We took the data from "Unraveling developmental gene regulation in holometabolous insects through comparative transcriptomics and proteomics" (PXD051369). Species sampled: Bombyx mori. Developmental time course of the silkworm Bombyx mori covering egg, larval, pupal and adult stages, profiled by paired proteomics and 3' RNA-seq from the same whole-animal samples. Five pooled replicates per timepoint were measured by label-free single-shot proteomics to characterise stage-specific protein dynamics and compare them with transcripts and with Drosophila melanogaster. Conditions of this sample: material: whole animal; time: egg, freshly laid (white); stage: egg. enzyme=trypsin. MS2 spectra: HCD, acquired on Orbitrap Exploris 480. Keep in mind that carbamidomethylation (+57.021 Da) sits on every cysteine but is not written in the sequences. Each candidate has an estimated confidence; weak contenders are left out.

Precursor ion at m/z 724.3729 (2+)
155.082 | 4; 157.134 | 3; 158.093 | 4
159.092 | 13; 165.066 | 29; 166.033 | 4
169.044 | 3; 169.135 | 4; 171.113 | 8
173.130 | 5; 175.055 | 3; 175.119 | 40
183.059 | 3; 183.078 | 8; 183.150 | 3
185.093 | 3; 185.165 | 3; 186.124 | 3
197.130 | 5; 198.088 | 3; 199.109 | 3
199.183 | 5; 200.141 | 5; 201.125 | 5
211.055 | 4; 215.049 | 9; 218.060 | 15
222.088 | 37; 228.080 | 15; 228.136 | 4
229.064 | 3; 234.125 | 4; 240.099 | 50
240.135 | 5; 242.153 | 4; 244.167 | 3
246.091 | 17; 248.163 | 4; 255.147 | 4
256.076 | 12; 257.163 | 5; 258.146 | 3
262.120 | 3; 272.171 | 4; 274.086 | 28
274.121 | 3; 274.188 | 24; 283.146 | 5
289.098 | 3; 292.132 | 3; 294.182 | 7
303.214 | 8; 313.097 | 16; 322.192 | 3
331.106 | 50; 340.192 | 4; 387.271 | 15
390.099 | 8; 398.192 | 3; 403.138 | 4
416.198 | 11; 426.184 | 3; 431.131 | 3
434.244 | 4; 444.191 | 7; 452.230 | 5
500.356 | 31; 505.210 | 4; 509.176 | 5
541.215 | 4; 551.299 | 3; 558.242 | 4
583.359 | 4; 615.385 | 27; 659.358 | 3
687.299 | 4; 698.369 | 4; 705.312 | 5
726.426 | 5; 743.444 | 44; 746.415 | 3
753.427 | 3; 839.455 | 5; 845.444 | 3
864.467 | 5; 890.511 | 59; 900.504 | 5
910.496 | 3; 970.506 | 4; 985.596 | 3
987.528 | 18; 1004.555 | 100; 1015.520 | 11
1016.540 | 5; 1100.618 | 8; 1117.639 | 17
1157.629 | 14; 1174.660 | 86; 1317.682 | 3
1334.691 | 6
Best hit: (ac)-ACGLNFQDLIVR (prob. 85%); else other (prob. 15%)
PTMs: acetylation on the N-terminus
Mass error: +1.6 ppm
Intensity explained: 62%
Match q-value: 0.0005
Protein: Enoyl reductase (ER) domain-containing protein (100101183, A0A8R2C9J6)
Location: 83-94
Species: Bombyx mori
Order taken from the database: none
Fragment matches: 1004.56 [y(8)] | 1174.66 [y(10)] | 890.51 [y(7)] | 331.11 [b(3)] | 743.44 [y(6)] | 175.12 [y(1)] | 500.36 [y(4)] | 274.09 [b(2)] | 615.39 [y(5)] | 274.19 [y(2)] | 987.53 [y(8)-NH3] | 1117.64 [y(9)] | 246.09 [a(2)] | 313.10 [b(3)-H2O] | 218.06 [internal CG] | 387.27 [y(3)] | 1157.63 [y(10)-NH3] | 256.08 [b(2)-H2O] | 416.20 [a(4)] | 1100.62 [y(9)-NH3] | 171.11 [internal GL] | 444.19 [b(4)] | 1334.69 [y(11)] | 257.16 [y(2)-NH3] | 200.14 [internal LN-CO] | 228.14 [internal LN] | 687.30 [b(6)-H2O] | 234.13 [internal NF-CO] | 158.09 [y(1)-NH3] | 426.18 [b(4)-H2O] | 262.12 [internal NF]